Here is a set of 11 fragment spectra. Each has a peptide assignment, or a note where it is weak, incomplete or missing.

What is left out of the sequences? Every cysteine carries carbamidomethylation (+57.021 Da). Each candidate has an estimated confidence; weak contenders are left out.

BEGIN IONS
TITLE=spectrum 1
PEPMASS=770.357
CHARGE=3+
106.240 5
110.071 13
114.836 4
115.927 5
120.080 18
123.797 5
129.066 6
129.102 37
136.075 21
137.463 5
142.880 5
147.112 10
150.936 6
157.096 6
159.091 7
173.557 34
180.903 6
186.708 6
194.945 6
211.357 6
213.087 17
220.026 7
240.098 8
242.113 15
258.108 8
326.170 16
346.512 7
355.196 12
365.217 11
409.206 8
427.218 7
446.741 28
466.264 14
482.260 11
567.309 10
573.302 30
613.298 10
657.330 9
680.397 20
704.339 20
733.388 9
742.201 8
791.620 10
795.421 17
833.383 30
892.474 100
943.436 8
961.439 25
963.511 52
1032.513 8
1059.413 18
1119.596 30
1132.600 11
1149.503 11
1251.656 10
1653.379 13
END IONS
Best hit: T[Phospho]GTLFAMEQMGVAPDLTTFAK (50%); else TGT[Phospho]LFAMEQMGVAPDLTTFAK (45%)
Interpreted peaks (best match):
y8 892.474
y9 963.511
y1-18 129.102
b6-98 573.302
y11 1119.596
b8-98 833.383
y8^2 446.741
b9-98 961.439
b7-98 704.339
y6 680.397
imm F 120.080
b9 1059.413
y7 795.421
internal-PD 213.087
internal-PDL 326.170
b3-98 242.113
y4 466.264
b4-98 355.196
y3 365.217
b11-98 1149.503
y9^2 482.260
y5 567.309
y1 147.112
y18^3 657.330
internal-EQ 258.108
internal-EQ-18 240.098
internal-PDLT 427.218
internal-GV 157.096

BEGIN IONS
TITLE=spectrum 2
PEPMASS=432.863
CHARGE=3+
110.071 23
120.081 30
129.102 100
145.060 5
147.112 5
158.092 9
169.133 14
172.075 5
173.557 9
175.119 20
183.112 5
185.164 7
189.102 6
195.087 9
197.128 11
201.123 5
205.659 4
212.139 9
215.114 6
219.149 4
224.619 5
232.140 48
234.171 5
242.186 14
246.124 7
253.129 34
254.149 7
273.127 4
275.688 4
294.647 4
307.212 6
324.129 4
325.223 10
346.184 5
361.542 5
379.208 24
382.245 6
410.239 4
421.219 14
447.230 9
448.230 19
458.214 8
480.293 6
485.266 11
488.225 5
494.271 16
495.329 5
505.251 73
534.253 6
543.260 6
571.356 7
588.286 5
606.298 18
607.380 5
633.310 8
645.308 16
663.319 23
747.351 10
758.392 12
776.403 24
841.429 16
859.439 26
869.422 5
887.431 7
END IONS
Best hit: IKT[Phospho]LGTGS[Phospho]FGR (99%)
Interpreted peaks:
y5-98 505.251
y2 232.140
y5-98^2 253.129
imm F 120.081
y8-98 776.403
y3 379.208
y7-98 663.319
y1 175.119
y4-98 448.230
y6-98 606.298
b2 242.186
b3-98 325.223
y1-17 158.092
y2-17 215.114
y10-98^2 543.260
b5-98 495.329
y4-98^2 224.619

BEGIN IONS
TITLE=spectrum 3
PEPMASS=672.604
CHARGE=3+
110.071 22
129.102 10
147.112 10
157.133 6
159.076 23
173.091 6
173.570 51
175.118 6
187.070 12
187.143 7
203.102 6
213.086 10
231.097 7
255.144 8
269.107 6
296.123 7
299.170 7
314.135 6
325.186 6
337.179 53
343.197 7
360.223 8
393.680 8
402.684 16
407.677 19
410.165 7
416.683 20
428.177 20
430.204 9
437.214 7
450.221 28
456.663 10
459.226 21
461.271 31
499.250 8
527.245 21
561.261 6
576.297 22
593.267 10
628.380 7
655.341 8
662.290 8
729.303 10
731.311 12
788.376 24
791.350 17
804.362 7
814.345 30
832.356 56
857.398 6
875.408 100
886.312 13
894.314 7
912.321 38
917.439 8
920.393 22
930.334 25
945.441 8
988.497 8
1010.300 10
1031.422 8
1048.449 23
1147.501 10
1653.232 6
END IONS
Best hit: DASRYS[Phospho]S[Phospho]TISDPDTNVK (85%); else DASRYS[Phospho]ST[Phospho]ISDPDTNVK (5%)
Interpreted peaks (best match):
y8 875.408
y6^2 337.179
y4 461.271
b8-98 930.334
y7 788.376
a2 159.076
y5 576.297
internal-PDTNV 527.245
internal-PDTN 428.177
b2 187.070
b8-18 1010.300
y1 147.112
b5 593.267
y1-18 129.102
b4 430.204
b6-98 662.290
y3 360.223
y6-18 655.341
y9 988.497
y3-17 343.197
internal-PDT-18 296.123
internal-PDT 314.135
y8-18 857.398

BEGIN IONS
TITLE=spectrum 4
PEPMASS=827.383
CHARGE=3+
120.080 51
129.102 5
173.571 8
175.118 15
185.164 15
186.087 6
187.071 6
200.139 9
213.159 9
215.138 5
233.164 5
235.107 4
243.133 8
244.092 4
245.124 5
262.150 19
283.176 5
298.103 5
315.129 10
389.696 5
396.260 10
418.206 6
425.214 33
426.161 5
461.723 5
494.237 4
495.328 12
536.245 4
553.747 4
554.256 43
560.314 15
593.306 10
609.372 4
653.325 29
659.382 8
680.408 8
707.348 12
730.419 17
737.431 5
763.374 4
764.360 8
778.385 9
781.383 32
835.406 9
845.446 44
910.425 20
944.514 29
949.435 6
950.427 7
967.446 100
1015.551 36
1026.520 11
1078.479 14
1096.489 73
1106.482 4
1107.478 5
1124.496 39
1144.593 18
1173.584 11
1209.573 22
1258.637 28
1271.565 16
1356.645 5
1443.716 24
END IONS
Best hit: KAT[Phospho]IVNAGSSDFLEGEQVEYSR (99%)
Interpreted peaks:
y8 967.446
y9 1096.489
imm F 120.080
y4 554.256
b11 1124.496
y3 425.214
y6 781.383
y5 653.325
y10 1209.573
y7 910.425
y2 262.150
b12 1271.565
y1 175.118
internal-IV-28 185.164
y9-18 1078.479
b5-98 495.328
b6 707.348
b12-98 1173.584
b11-98 1026.520
b4-98 396.260
internal-GEQ 315.129
b5 593.306
b8 835.406
b7 778.385
internal-IV 213.159
b2 200.139
y6-17 764.360
b7-98 680.408
internal-LE 243.133
y8-17 950.427
y8-18 949.435
internal-NA 186.087
internal-EG 187.071
b8^2 418.206
b9^2 461.723
y11 1356.645
y2-17 245.124
b8-98 737.431
b11-17 1107.478
internal-LE-28 215.138
b3-98 283.176
b7^2 389.696
b4 494.237
y4-18 536.245
y6-18 763.374
b11-18^2 553.747
b11-18 1106.482
b6-98 609.372

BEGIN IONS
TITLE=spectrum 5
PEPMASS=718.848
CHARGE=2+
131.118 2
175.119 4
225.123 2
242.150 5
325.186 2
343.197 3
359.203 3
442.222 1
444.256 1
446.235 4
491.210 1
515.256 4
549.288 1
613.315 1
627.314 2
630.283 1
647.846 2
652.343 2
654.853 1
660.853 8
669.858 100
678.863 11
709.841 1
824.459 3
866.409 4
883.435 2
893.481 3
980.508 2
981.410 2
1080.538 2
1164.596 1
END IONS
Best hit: LQTLPRDS[Phospho]SPSR (85%); else LQTLPRDSS[Phospho]PSR (15%)
Interpreted peaks (best match):
parent-98^2 669.858
b2 242.150
y4 446.235
y5-98 515.256
y1 175.119
b3 343.197
b7 824.459
y3 359.203
b8-98 893.481
b3-18 325.186
y8 981.410
b9-98 980.508
b2-17 225.123
y8-98 883.435
y8^2 491.210
y8-98^2 442.222
b11-98 1164.596
parent-18^2 709.841
y11-98^2 613.315
y6-98 630.283
y10-98^2 549.288

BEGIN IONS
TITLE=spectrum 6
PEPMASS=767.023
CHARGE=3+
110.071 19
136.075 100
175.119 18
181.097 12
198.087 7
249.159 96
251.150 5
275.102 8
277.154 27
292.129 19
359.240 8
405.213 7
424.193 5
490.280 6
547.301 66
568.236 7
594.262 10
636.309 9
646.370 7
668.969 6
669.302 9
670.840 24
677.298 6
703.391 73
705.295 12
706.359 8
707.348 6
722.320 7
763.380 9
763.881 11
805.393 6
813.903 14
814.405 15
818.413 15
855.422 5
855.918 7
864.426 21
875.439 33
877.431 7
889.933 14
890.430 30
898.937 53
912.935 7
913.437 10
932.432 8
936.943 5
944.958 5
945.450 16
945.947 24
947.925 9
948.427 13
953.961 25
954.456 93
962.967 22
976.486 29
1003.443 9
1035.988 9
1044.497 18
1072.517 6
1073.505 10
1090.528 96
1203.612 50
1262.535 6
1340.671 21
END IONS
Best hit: IYQS[Phospho]TTNAHINTGDGVGMAIR (70%); else IYQST[Phospho]TNAHINTGDGVGMAIR (25%)
Interpreted peaks (best match):
imm Y 136.075
a2 249.159
y11 1090.528
y7 703.391
y5 547.301
y18-98^2 898.937
y12 1203.612
y9 875.439
y10 976.486
b2 277.154
y13^2 670.840
y19-98^2 962.967
y13 1340.671
y17^2 864.426
internal-YQ 292.129
imm H 110.071
y1 175.119
y20-98^2 1044.497
y16^2 iso1 814.405
y8 818.413
y16^2 813.903
y18^2 iso1 948.427
y15^2 iso1 763.881
y11-17 1073.505
y15^2 763.380
y19-17^2 1003.443
y18^2 947.925
y14^2 706.359
y3 359.240
y6 646.370
y17-17^2 855.918
b3 405.213
y16-17^2 805.393
y4 490.280
y11-18 1072.517
internal-TNAH 424.193
internal-HI 251.150
y17-18^2 855.422

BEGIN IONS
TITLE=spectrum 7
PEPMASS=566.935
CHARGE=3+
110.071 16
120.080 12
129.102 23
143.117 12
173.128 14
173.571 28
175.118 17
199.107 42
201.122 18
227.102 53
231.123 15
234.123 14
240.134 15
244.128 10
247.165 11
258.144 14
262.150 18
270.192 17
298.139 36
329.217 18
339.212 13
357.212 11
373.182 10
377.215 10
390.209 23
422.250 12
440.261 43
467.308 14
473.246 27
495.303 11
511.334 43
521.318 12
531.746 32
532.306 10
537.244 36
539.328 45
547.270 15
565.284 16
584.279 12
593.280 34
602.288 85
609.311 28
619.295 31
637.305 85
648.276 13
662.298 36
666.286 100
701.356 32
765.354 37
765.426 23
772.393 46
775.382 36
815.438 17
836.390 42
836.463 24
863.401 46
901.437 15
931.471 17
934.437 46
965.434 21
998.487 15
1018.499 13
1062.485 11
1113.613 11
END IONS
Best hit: RIS[Phospho]TVPEAVEM[Oxidation]QSR (90%); else RIST[Phospho]VPEAVEM[Oxidation]QSR (5%)
Interpreted peaks (best match):
y5 666.286
y5-64 602.288
b5 637.305
internal-PE 227.102
b8 934.437
y7-64 772.393
b7 863.401
b5-98 539.328
b4-98 440.261
y7 836.390
internal-PE-28 199.107
y6 765.354
internal-PEA 298.139
y4 537.244
y9^2 531.746
y6-64 701.356
b5-18 619.295
a5 609.311
y4-64 473.246
b8-98 836.463
b7-98 765.426
y3 390.209
y8 965.434
y2 262.150
internal-TV 201.122
y1 175.118
b2 270.192
y8-64 901.437
y9-64 998.487
internal-TV-28 173.128
y5-18 648.276
b3-98 339.212
y9 1062.485
y3-17 373.182

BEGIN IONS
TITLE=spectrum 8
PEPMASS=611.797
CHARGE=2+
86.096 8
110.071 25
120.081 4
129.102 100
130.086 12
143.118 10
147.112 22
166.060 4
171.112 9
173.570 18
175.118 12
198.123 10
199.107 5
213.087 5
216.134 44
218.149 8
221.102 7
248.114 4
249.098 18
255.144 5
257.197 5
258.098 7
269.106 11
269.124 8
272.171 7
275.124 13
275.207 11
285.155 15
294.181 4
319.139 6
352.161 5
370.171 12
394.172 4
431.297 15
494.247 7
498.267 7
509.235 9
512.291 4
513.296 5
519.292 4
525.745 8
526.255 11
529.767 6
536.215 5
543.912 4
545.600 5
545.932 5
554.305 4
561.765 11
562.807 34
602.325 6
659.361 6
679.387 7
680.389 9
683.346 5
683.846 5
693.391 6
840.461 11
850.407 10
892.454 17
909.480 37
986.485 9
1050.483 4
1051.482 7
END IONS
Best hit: SKS[Phospho]FFDGVKK (99%)
Interpreted peaks:
y1-18 129.102
b2 216.134
y8-98 909.480
parent-98^2 562.807
y1 147.112
y4 431.297
b3-98 285.155
y1-17 130.086
y7 840.461
y2 275.207
b8-98 850.407
b2-18 198.123
y6 693.391
y2-18 257.197
b2-17 199.107
imm F 120.081
y9-98^2 519.292

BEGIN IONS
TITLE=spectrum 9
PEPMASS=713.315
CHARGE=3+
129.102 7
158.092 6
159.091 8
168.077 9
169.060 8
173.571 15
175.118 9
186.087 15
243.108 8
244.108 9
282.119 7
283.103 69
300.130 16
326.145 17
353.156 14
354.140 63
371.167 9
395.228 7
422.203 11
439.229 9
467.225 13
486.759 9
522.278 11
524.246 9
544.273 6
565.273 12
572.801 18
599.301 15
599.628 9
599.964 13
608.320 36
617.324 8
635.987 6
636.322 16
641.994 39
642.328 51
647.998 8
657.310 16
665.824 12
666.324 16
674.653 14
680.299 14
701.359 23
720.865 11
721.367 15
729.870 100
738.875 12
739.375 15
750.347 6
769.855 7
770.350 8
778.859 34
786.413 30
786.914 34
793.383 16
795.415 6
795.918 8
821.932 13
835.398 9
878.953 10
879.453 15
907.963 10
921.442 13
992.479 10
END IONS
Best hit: no peptide assigned

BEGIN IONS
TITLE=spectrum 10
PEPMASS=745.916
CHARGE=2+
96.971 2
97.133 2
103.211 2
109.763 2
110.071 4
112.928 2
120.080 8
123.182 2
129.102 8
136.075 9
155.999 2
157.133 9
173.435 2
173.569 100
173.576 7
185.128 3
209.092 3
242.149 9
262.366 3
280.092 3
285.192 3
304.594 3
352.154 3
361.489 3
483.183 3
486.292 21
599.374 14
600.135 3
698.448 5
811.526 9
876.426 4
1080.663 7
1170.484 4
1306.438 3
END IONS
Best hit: ALGAS[Phospho]SILVLPIEK (50%); else ALGASS[Phospho]ILVLPIEK (45%)
Interpreted peaks (best match):
y4 486.292
y5 599.374
y7 811.526
a2 157.133
b3 242.149
y1-18 129.102
y10-98 1080.663
y6 698.448
b2 185.128

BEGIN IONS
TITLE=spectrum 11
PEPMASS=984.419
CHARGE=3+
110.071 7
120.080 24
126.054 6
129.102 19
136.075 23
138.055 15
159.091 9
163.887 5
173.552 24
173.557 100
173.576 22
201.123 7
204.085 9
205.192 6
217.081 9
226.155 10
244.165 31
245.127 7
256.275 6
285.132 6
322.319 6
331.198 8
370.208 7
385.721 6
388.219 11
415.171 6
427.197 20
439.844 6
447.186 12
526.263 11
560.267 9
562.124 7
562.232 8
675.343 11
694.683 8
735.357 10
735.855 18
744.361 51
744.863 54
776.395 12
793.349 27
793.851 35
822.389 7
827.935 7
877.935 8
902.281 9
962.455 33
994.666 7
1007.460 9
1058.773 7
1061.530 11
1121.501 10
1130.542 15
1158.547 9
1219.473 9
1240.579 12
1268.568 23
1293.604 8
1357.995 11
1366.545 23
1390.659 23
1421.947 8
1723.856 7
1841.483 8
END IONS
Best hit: TDT[Phospho]FLFHYNFPPYS[Phospho]VGETGMVGSPK (90%); else T[Phospho]DTFLFHYNFPPYS[Phospho]VGETGMVGSPK (10%)
Interpreted peaks (best match):
y15-98^2 iso1 744.863
y15-98^2 744.361
y15^2 iso1 793.851
y10 962.455
y2 244.165
y15^2 793.349
imm F 120.080
b10 1366.545
imm Y 136.075
b10-98 1268.568
y14-98 1390.659
y1-18 129.102
y12-98 1130.542
y8 776.395
b4-98 447.186
y4 388.219
y11 1061.530
y7 675.343
b9-98 1121.501
y2-18 226.155
b2 217.081
b9 1219.473
b5-98 560.267
b8-98 1007.460
y13-98 1293.604
y3 331.198
internal-FHYN 562.232
imm H 110.071
y4-18 370.208
internal-FP 245.127
internal-HYN 415.171
internal-FH 285.132

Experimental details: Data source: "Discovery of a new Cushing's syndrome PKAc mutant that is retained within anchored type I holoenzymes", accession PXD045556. The study covers Escherichia coli and Homo sapiens. Purified recombinant PKAc was reduced, alkylated and digested with trypsin (or elastase), then cleaned up on SCX stage tips. Nano-LC on an Easy-Spray C18 column, 60-min gradient, Orbitrap Fusion with HCD data-dependent MS/MS.